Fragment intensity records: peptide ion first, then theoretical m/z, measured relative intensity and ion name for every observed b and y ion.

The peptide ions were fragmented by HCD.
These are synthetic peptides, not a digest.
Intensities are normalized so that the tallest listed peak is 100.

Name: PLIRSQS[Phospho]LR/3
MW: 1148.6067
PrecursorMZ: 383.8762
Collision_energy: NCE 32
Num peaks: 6
175.1190 100 y(1)
211.1441 33 b(2)
240.6683 4 b(4)²⁺
288.2030 64 y(2)
470.2422 8 y(7)²⁺
526.7842 7 y(8)²⁺

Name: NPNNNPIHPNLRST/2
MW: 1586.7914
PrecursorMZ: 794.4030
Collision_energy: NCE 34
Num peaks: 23
212.1030 17 b(2)
326.1459 11 b(3)
363.1987 4 y(3)
412.7223 6 y(7)²⁺
440.1888 14 b(4)
476.2827 3 y(4)
517.7907 6 y(9)²⁺
554.2318 9 b(5)
574.8122 2 y(10)²⁺
590.3256 4 y(5)
631.8336 3 y(11)²⁺
651.2845 2 b(6)
687.3784 100 y(6)
688.8551 4 y(12)²⁺
737.3815 9 y(13)²⁺
764.3686 3 b(7)
824.4373 41 y(7)
901.4275 6 b(8)
937.5214 8 y(8)
1034.5741 52 y(9)
1148.6171 11 y(10)
1262.6600 11 y(11)
1376.7029 6 y(12)

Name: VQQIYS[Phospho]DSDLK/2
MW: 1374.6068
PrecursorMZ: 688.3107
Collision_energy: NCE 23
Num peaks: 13
147.1128 18 y(1)
228.1343 100 b(2)
260.1969 17 y(2)
356.1928 48 b(3)
469.2769 27 b(4)
574.7472 20 y(9)²⁺
632.3402 16 b(5)
638.7765 38 y(10)²⁺
744.2811 22 y(6)
907.3445 51 y(7)
1020.4285 45 y(8)
1116.4246 7 b(9)
1148.4871 44 y(9)

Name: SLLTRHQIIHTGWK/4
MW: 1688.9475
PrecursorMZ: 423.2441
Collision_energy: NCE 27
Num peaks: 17
147.1128 7 y(1)
201.1234 16 b(2)
314.6637 3 y(5)²⁺
333.1921 2 y(2)
371.2057 1 y(6)²⁺
390.2136 5 y(3)
418.7405 10 b(7)²⁺
459.5897 25 y(11)³⁺
475.2825 3 b(8)²⁺
497.2844 100 y(12)³⁺
534.9791 9 y(13)³⁺
560.3065 1 y(9)²⁺
628.3202 14 y(5)
638.3571 1 y(10)²⁺
688.8809 8 y(11)²⁺
741.4042 10 y(6)
854.4883 3 y(7)

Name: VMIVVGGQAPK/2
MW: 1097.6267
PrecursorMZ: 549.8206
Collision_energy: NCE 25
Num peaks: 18
147.1128 5 y(1)
231.1162 80 b(2)
244.1656 12 y(2)
315.2027 4 y(3)
328.6899 3 y(7)²⁺
344.2002 55 b(3)
378.2242 2 y(8)²⁺
434.7662 11 y(9)²⁺
443.2686 34 b(4)
500.2827 15 y(5)
542.3371 9 b(5)
557.3042 80 y(6)
599.3585 2 b(6)
656.3726 100 y(7)
755.4410 82 y(8)
855.4757 8 b(9)
868.5251 67 y(9)
999.5656 6 y(10)

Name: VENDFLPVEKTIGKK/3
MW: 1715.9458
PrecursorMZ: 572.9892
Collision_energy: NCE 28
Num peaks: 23
147.1128 6 y(1)
229.1183 58 b(2)
275.2078 1 y(2)
332.2292 3 y(3)
337.7316 1 y(6)²⁺
343.1612 4 b(3)
445.3133 2 y(4)
458.1881 4 b(4)
500.3135 45 y(9)²⁺
546.3610 4 y(5)
556.8555 17 y(10)²⁺
605.2566 2 b(5)
630.3897 18 y(11)²⁺
674.4559 4 y(6)
687.9032 18 y(12)²⁺
718.3406 1 b(6)
744.9247 100 y(13)²⁺
803.4985 5 y(7)
809.4460 43 y(14)²⁺
902.5670 2 y(8)
999.6197 43 y(9)
1112.7037 5 y(10)
1259.7722 1 y(11)

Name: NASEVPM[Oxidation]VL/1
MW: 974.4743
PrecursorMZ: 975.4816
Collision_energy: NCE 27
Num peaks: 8
186.0873 2 b(2)
378.2057 3 y(3)
402.1619 11 b(4)
475.2585 100 y(4)
501.2303 5 b(5)
574.3269 5 y(5)
745.3185 2 b(7)
844.3869 2 b(8)